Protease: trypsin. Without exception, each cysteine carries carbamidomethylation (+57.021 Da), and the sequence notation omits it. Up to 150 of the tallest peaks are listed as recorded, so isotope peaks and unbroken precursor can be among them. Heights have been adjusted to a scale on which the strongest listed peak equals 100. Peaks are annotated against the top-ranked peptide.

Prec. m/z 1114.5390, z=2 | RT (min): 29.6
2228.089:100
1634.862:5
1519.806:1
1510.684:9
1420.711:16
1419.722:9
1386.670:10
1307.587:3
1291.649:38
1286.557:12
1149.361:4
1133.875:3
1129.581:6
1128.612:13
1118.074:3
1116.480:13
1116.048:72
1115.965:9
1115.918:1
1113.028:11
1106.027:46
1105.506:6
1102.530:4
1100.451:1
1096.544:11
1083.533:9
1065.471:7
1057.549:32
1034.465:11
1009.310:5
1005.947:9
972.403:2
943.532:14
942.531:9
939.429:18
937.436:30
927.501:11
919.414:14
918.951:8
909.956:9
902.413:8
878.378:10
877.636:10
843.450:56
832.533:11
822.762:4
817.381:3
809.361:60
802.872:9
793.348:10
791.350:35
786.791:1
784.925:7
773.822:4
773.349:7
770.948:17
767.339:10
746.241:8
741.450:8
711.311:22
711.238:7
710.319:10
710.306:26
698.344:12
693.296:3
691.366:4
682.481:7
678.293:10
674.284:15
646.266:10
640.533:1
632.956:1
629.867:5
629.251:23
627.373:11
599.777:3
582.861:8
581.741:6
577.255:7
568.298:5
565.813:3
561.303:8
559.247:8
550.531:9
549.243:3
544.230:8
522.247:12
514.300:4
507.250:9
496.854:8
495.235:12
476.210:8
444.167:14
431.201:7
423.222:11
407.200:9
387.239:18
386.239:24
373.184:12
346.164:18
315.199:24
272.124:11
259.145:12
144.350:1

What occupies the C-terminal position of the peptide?
K = lysine.

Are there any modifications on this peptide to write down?
Nope.

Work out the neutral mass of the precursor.
In daltons, 2227.063, from (m/z − 1.00728) × 2.

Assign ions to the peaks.
- y3, 315.199
- y4, 386.239
- y5, 514.300
- y6, 627.373
- y8, 843.450
- y9, 942.531
- y10, 1057.549
- y11, 1128.612
- y12, 1291.649
- y13, 1419.722
- b7, 710.306
- b8, 809.361
- b9, 937.436
- b12, 1286.557
- y17-NH3^2, 909.956
- b5-H2O, 476.210
- b6-H2O, 577.255
- b8-H2O, 791.350
- b9-H2O, 919.414
- precursor-NH3^2, 1106.027
- b7+i, 711.311

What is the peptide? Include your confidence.
#1 SGTFTTDVQYADVSELQAPAK (confidence 99%)

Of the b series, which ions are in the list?
b7, b8, b9 and b12.